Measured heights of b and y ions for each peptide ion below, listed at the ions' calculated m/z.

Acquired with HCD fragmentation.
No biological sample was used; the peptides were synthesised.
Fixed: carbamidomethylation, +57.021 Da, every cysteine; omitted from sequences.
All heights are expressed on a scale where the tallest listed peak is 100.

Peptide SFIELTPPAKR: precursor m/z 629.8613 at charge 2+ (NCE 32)
1) [175.119,7] <y1>
2) [235.108,49] <b2>
3) [284.682,7] <y5++>
4) [303.214,1] <y2>
5) [335.206,2] <y6++>
6) [348.192,20] <b3>
7) [374.251,1] <y3>
8) [391.748,1] <y7++>
9) [456.269,5] <y8++>
10) [471.304,5] <y4>
11) [477.234,19] <b4>
12) [512.811,10] <y9++>
13) [568.357,100] <y5>
14) [586.345,1] <y10++>
15) [590.318,4] <b5>
16) [669.404,58] <y6>
17) [691.366,3] <b6>
18) [782.488,40] <y7>
19) [911.531,48] <y8>
20) [1024.615,13] <y9>

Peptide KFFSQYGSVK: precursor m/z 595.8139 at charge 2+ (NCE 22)
1) [147.113,14] <y1>
2) [246.181,4] <y2>
3) [276.171,18] <b2>
4) [390.235,5] <y4>
5) [423.239,6] <b3>
6) [553.298,7] <y5>
7) [681.357,5] <y6>
8) [768.389,21] <y7>
9) [915.457,67] <y8>
10) [945.446,5] <b8>
11) [1044.515,17] <b9>
12) [1062.526,100] <y9>

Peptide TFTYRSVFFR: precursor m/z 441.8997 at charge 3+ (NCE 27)
1) [175.119,2] <y1>
2) [235.132,1] <y3++>
3) [249.123,4] <b2>
4) [322.187,1] <y2>
5) [350.171,1] <b3>
6) [406.232,1] <y6++>
7) [469.256,3] <y3>
8) [487.764,9] <y7++>
9) [538.288,100] <y8++>
10) [568.324,1] <y4>
11) [611.822,23] <y9++>
12) [655.356,2] <y5>
13) [756.367,1] <b6>

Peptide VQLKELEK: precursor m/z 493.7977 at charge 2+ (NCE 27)
1) [147.113,20] <y1>
2) [228.134,59] <b2>
3) [276.155,5] <y2>
4) [341.218,8] <b3>
5) [380.234,3] <y6++>
6) [389.239,7] <y3>
7) [444.263,27] <y7++>
8) [469.313,1] <b4>
9) [518.282,10] <y4>
10) [598.356,5] <b5>
11) [646.377,25] <y5>
12) [711.440,5] <b6>
13) [759.461,100] <y6>
14) [840.483,11] <b7>
15) [887.520,10] <y7>

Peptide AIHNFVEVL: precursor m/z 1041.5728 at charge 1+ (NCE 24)
1) [322.187,7] <b3>
2) [436.230,12] <b4>
3) [583.299,24] <b5>
4) [682.367,47] <b6>
5) [811.410,50] <b7>
6) [857.452,15] <y7>
7) [910.478,100] <b8>

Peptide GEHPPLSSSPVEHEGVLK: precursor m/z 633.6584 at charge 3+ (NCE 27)
1) [147.113,12] <y1>
2) [187.071,2] <b2>
3) [260.197,4] <y2>
4) [324.130,42] <b3>
5) [416.287,3] <y4>
6) [421.183,3] <b4>
7) [495.238,3] <b10++>
8) [504.280,28] <y9++>
9) [518.236,2] <b5>
10) [544.772,2] <b11++>
11) [545.329,4] <y5>
12) [547.796,5] <y10++>
13) [591.312,3] <y11++>
14) [609.293,3] <b12++>
15) [631.320,3] <b6>
16) [634.828,21] <y12++>
17) [677.823,5] <b13++>
18) [682.388,11] <y6>
19) [718.352,3] <b7>
20) [739.896,7] <y14++>
21) [742.344,5] <b14++>
22) [788.422,100] <y15++>
23) [805.384,5] <b8>
24) [811.431,13] <y7>
25) [820.389,13] <b16++>
26) [876.931,9] <b17++>
27) [892.416,11] <b9>
28) [910.499,5] <y8>
29) [1007.552,13] <y9>
30) [1088.537,5] <b11>
31) [1217.580,3] <b12>